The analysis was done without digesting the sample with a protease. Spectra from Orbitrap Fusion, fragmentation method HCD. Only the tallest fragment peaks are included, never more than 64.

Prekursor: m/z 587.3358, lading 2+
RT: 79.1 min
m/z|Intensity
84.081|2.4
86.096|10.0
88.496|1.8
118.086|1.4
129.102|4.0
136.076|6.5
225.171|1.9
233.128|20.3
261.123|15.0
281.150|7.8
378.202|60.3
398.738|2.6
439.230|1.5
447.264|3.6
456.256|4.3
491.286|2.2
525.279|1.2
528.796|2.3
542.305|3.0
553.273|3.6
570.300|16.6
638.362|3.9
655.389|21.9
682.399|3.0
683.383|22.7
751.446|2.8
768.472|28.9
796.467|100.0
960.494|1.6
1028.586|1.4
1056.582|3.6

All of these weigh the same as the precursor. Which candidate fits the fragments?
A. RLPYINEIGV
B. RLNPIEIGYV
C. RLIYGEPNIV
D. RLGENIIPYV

Choose D, RLGENIIPYV. Series b and y, matched ions: 3 for A, 5 for B, 3 for C and 12 for D.

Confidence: 0.99
Peak labels: 86.096 (immonium L/I), 118.086 (y1), 136.076 (immonium Y), 233.128 (internal-PY-CO), 261.123 (internal-PY), 281.150 (y2), 378.202 (y3), 398.738 (b7²⁺), 439.230 (b4-NH3), 447.264 (b8²⁺), 456.256 (b4), 491.286 (y4), 528.796 (b9²⁺), 542.305 (a5), 553.273 (b5-NH3), 570.300 (b5), 655.389 (a6), 683.383 (b6), 768.472 (a7), 796.467 (b7), 1028.586 (a9), 1056.582 (b9)